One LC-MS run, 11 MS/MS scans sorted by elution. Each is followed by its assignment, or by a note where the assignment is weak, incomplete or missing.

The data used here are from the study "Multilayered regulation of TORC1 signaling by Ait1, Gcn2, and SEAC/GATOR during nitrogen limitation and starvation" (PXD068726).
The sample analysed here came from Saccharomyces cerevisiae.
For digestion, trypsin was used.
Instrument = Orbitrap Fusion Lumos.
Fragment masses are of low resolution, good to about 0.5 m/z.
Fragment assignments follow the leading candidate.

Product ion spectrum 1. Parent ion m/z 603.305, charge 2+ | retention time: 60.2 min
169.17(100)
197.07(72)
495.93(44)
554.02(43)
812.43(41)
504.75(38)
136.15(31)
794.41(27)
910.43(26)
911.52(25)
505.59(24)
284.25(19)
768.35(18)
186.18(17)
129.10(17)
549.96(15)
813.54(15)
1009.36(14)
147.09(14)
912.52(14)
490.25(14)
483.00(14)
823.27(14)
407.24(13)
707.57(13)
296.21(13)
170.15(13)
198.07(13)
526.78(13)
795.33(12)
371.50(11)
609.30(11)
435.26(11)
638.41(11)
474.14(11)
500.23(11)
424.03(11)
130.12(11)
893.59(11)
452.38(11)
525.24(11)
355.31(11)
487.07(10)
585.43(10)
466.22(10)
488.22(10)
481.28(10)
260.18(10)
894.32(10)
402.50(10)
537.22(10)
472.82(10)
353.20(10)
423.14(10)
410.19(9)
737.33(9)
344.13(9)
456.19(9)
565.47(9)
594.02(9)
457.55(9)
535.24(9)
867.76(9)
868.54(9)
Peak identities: {"147.09": "y1", "823.27": "y7", "910.43": "y8", "1009.36": "y9", "197.07": "b2", "296.21": "b3", "129.10": "y1-H2O", "525.24": "y5-H3PO4", "638.41": "y6-H3PO4", "812.43": "y8-H3PO4", "504.75": "y10-H3PO4 2+", "169.17": "a2", "355.31": "y3 or a4", "813.54": "y8-H3PO4 iso1"}
Top hit: VPVSSITS(+79.97)HAK [likely]; or VPVSSIT(+79.97)SHAK [unlikely]; or VPVSS(+79.97)ITSHAK [unlikely]

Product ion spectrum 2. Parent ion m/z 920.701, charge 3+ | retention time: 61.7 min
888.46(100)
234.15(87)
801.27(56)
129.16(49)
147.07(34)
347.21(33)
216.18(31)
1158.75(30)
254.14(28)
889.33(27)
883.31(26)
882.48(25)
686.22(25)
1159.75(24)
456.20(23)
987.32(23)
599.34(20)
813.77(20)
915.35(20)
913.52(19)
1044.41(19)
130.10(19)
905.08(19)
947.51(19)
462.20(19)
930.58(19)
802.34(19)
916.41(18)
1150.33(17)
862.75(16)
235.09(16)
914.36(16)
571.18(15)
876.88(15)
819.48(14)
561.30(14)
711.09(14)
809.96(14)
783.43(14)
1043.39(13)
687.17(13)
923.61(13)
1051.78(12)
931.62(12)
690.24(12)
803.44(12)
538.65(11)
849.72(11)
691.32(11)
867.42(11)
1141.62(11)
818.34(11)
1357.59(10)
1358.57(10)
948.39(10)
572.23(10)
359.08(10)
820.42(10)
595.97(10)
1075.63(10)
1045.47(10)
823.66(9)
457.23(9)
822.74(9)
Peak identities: {"147.07": "y1", "234.15": "y2", "347.21": "y3", "462.20": "y4", "561.30": "y5", "690.24": "y6", "819.48": "y7", "947.51": "y8", "1075.63": "y9", "595.97": "y10 2+", "711.09": "y12 2+", "923.61": "y15 2+", "254.14": "b2", "456.20": "b4", "571.18": "b5", "686.22": "b6", "801.27": "b7", "915.35": "b8", "1044.41": "b9", "809.96": "y14-H3PO4 2+", "987.32": "b17-H3PO4 2+", "1158.75": "b20-H3PO4 2+", "129.16": "a1 or y1-H2O", "888.46": "precursor-H3PO4 3+", "457.23": "b4 iso1", "687.17": "b6 iso1", "820.42": "y7 iso1", "948.39": "y8 iso1", "1045.47": "b9 iso1"}
Top hit: RPSDDDDNES(+79.97)EDDDKQEEVDISK [confident]

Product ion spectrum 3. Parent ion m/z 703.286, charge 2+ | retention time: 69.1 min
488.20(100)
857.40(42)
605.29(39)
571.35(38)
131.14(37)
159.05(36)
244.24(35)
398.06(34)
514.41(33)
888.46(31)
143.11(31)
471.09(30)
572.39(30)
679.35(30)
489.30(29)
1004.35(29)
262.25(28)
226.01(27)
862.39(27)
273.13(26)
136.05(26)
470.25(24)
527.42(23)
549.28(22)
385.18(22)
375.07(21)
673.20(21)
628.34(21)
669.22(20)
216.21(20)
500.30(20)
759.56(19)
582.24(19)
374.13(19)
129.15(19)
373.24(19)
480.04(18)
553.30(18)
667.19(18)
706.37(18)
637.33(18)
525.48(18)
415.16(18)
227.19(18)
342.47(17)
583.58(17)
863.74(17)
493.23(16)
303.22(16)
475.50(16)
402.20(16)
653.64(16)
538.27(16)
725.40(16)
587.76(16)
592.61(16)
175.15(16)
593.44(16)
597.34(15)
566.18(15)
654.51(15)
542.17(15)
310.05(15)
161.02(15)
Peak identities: {"262.25": "y2", "488.20": "y4", "669.22": "y5", "857.40": "y7", "1004.35": "y8", "159.05": "b2", "273.13": "b3", "402.20": "b4", "549.28": "b5", "129.15": "y1-H2O", "470.25": "y4-H2O", "571.35": "y5-H3PO4", "385.18": "b4-NH3", "131.14": "a2", "374.13": "y3-NH3 or a4", "489.30": "y4 iso1"}
Top hit: SANEFSTT(+79.97)PEDK [probable]; or SANEFS(+79.97)TTPEDK [unlikely]

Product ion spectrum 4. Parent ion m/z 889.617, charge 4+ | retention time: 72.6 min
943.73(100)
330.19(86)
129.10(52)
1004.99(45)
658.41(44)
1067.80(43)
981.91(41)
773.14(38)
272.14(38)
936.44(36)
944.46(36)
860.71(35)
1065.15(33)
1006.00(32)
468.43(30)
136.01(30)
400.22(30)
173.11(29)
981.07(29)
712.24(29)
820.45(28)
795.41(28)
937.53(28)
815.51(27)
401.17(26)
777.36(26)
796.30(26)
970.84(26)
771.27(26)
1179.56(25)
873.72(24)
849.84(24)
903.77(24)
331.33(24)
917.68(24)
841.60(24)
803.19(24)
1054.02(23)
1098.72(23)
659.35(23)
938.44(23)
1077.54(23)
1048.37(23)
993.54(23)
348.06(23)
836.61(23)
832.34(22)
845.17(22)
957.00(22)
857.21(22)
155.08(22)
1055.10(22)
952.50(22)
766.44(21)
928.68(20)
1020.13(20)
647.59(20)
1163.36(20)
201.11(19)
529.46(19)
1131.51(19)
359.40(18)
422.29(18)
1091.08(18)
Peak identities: {"272.14": "y2", "400.22": "y3", "529.46": "y4", "658.41": "y5", "773.14": "y6", "936.44": "y7", "1065.15": "y8", "1179.56": "y9", "201.11": "b2", "348.06": "b3", "1131.51": "b19 2+", "1048.37": "y8-NH3", "173.11": "a2", "860.71": "y14-H3PO4 2+ or b15-H2O 2+", "1067.80": "y17 2+ or b18 2+", "136.01": "imm Y", "659.35": "y5 iso1", "937.53": "y7 iso1"}
Top hit: EAM(+15.99)AIS(+79.97)EHNVKDDSDLS(+79.97)DKDNEYDEEKPR [possible]; or EAM(+15.99)AISEHNVKDDS(+79.97)DLS(+79.97)DKDNEYDEEKPR [unlikely]; or EAM(+15.99)AIS(+79.97)EHNVKDDS(+79.97)DLSDKDNEYDEEKPR [unlikely]

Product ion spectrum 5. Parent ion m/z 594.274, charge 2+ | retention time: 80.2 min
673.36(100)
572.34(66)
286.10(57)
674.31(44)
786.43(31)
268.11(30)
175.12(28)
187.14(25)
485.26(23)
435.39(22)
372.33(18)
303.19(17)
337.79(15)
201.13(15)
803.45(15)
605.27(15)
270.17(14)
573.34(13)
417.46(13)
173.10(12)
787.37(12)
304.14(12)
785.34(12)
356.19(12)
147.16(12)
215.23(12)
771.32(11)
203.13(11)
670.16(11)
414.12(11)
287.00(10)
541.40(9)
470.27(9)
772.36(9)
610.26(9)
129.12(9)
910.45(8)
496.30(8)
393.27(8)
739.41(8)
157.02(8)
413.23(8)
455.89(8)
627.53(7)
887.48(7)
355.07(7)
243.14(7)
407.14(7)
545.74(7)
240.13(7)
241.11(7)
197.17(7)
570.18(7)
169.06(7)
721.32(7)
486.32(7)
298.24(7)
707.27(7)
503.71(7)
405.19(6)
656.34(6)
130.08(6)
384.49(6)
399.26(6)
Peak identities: {"303.19": "y2", "470.27": "y3", "670.16": "y5", "771.32": "y6", "203.13": "b2", "304.14": "b3", "605.27": "b6", "157.02": "y1-H2O", "485.26": "y4-H3PO4", "572.34": "y5-H3PO4", "673.36": "y6-H3PO4", "786.43": "y7-H3PO4", "887.48": "y8-H3PO4", "286.10": "b3-H2O", "399.26": "b4-H2O", "175.12": "y1 or a2", "486.32": "y4-H3PO4 iso1", "573.34": "y5-H3PO4 iso1", "674.31": "y6-H3PO4 iso1"}
Top hit: DSTLTSIS(+79.97)QR [confident]

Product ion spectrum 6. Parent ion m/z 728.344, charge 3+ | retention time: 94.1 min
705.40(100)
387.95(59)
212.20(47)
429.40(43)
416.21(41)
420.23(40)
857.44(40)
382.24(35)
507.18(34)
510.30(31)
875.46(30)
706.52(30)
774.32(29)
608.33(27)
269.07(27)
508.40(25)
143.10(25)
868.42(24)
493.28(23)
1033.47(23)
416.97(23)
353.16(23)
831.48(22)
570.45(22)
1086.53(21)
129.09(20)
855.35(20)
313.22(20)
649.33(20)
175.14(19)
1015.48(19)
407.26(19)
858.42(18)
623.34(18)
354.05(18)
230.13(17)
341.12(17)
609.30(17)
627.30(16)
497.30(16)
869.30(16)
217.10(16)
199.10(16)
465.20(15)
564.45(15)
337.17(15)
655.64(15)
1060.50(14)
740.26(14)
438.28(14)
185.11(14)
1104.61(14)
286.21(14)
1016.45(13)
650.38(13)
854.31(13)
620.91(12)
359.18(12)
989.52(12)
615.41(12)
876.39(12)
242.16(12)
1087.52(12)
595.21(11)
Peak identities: {"175.14": "y1", "420.23": "y4", "507.18": "y5", "608.33": "y6", "705.40": "y7", "353.16": "y7 2+", "143.10": "b2", "230.13": "b3", "359.18": "b4", "627.30": "b7", "868.42": "b9", "570.45": "b12 2+", "774.32": "y8-H3PO4", "854.31": "y8-H2O", "387.95": "y8-H3PO4 2+", "875.46": "y9-H3PO4", "1033.47": "y11-H3PO4", "212.20": "b3-H2O", "341.12": "b4-H2O", "438.28": "y9-H3PO4 2+ or b5-H2O", "740.26": "b8 or b15 2+", "706.52": "y7 iso1", "869.30": "b9 iso1", "876.39": "y9-H3PO4 iso1"}
Top hit: AASEPNGLQLASATS(+79.97)PTSSSAR [probable]

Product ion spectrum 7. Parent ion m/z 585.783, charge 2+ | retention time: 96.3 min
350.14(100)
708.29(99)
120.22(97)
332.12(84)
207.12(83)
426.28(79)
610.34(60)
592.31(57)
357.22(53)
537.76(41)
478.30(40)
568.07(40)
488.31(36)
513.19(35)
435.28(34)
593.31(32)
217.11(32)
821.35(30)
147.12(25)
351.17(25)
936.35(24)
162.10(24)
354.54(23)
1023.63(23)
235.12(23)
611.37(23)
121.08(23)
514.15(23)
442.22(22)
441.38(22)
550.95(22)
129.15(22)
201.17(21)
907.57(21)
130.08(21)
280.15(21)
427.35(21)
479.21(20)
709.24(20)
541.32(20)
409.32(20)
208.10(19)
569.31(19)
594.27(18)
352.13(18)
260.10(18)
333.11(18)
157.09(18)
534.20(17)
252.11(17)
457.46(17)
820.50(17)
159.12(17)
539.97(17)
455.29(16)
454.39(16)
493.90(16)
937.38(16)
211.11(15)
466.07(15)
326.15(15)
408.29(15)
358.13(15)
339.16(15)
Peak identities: {"147.12": "y1", "260.10": "y2", "357.22": "y3", "708.29": "y6", "821.35": "y7", "936.35": "y8", "235.12": "b2", "350.14": "b3", "129.15": "y1-H2O", "339.16": "y3-H2O", "426.28": "y4-H3PO4", "610.34": "y6-H3PO4", "217.11": "b2-H2O", "332.12": "b3-H2O", "207.12": "a2", "351.17": "b3 iso1", "358.13": "y3 iso1", "427.35": "y4-H3PO4 iso1", "709.24": "y6 iso1", "937.38": "y8 iso1"}
Top hit: FSDLPSS(+79.97)PIK [probable]; or FSDLPS(+79.97)SPIK [unlikely]

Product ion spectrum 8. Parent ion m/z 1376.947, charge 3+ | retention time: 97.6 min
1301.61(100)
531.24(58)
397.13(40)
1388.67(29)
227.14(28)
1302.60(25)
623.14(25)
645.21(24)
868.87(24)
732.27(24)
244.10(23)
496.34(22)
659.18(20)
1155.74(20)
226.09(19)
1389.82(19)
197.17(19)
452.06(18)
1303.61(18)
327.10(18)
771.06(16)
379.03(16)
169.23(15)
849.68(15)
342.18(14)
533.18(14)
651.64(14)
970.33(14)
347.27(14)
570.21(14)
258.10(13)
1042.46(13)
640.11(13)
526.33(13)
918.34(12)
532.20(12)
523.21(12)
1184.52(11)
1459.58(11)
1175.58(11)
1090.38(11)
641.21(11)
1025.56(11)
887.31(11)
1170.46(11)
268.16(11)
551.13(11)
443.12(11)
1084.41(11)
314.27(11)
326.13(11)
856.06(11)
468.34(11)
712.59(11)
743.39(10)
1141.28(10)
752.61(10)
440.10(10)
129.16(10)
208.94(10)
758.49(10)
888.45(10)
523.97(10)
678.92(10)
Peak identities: {"347.27": "y3", "531.24": "y5", "645.21": "y6", "732.27": "y7", "1090.38": "y10", "1301.61": "y12", "1388.67": "y13", "1459.58": "y14", "244.10": "b2", "640.11": "b6", "129.16": "y1-H2O", "226.09": "b2-H2O", "227.14": "b2-NH3", "532.20": "y5 iso1", "1302.60": "y12 iso1", "1389.82": "y13 iso1"}
Top hit: ENEPVAEVADENKMPEDTTDVEQVASPNDNESNPSEAK [probable]

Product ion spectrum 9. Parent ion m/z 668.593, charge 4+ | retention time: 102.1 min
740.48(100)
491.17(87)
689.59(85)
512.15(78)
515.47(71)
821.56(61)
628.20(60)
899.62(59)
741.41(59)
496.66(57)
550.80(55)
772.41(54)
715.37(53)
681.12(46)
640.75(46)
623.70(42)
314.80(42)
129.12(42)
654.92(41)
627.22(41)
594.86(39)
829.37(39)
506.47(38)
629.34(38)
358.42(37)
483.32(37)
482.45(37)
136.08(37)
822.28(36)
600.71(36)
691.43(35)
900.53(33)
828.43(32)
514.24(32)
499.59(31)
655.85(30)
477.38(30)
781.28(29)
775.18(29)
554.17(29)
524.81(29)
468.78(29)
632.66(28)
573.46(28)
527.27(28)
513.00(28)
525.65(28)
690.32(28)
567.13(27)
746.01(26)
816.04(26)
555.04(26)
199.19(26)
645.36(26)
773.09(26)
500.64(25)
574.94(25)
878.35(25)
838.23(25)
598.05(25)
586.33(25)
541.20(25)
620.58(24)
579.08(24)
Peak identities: {"491.17": "y5", "628.20": "y6", "715.37": "y7", "828.43": "y8", "899.62": "y9", "514.24": "b4", "627.22": "b5", "740.48": "b6", "573.46": "b10 2+", "654.92": "b11 2+", "554.17": "b14 3+", "689.59": "b12-H3PO4 2+", "781.28": "b14-H3PO4 2+", "838.23": "b15-H3PO4 2+", "524.81": "b9 2+ or b13 3+", "136.08": "imm Y", "741.41": "b6 iso1", "900.53": "y9 iso1"}
Top hit: DREILLHNGPYS(+79.97)PSLALSHGLSSK [likely]; or DREILLHNGPYSPS(+79.97)LALSHGLSSK [unlikely]; or DREILLHNGPY(+79.97)SPSLALSHGLSSK [unlikely]

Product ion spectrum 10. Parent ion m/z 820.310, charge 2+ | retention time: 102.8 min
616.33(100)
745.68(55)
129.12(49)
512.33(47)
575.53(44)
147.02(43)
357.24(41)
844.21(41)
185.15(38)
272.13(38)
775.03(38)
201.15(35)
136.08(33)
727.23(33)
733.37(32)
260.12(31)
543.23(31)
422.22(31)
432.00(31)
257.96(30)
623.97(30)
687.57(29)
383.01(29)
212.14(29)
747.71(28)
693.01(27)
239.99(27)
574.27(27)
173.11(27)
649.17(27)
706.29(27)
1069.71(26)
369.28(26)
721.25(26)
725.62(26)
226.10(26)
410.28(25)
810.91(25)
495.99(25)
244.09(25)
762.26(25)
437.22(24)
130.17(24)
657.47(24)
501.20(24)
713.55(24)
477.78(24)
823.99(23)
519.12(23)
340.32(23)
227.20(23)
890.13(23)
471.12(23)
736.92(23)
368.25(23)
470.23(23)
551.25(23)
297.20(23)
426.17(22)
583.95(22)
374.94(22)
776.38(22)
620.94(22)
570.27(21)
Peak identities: {"147.02": "y1", "374.94": "y3", "519.12": "y5", "616.33": "y6", "844.21": "y8", "129.12": "y1-H2O", "501.20": "y5-H2O", "495.99": "b4-H3PO4", "260.12": "y2 or b2"}
Top hit: VC(+57.02)S(+79.97)S(+79.97)DSDLPGSDIK [likely]; or VC(+57.02)S(+79.97)SDS(+79.97)DLPGSDIK [unlikely]; or VC(+57.02)SS(+79.97)DS(+79.97)DLPGSDIK [unlikely]

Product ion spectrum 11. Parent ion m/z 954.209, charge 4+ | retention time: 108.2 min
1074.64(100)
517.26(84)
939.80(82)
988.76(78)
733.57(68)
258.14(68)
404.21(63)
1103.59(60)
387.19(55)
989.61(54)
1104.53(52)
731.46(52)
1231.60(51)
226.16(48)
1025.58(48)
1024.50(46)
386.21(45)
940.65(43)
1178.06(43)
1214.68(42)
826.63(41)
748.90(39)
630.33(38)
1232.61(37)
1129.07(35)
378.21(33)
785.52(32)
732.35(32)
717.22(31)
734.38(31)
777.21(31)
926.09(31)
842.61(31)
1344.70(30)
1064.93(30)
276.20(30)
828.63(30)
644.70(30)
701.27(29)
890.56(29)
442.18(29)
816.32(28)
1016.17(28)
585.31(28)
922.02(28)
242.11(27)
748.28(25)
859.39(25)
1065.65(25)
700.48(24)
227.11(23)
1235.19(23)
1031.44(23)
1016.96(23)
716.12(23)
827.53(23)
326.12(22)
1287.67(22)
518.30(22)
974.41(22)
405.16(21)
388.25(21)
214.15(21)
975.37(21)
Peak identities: {"276.20": "y2", "404.21": "y3", "517.26": "y4", "630.33": "y5", "731.46": "y6", "859.39": "y7", "1103.59": "y9", "1231.60": "y10", "1344.70": "y11", "785.52": "y13 2+", "717.22": "b7", "816.32": "b8", "1031.44": "b10", "214.15": "b3-H2O", "442.18": "b5-H2O", "890.56": "b17-H3PO4 2+", "939.80": "b17 2+ or b18-H3PO4 2+", "405.16": "y3 iso1", "518.30": "y4 iso1", "1104.53": "y9 iso1", "1232.61": "y10 iso1"}
Top hit: SGSVEQEVSKS(+79.97)PTRVPEVST(+79.97)PQLQDEQTLIQEK [possible]; or SGSVEQEVSKS(+79.97)PTRVPEVS(+79.97)TPQLQDEQTLIQEK [unlikely]; or SGSVEQEVS(+79.97)KSPTRVPEVST(+79.97)PQLQDEQTLIQEK [unlikely]; or SGSVEQEVSKSPT(+79.97)RVPEVST(+79.97)PQLQDEQTLIQEK [unlikely]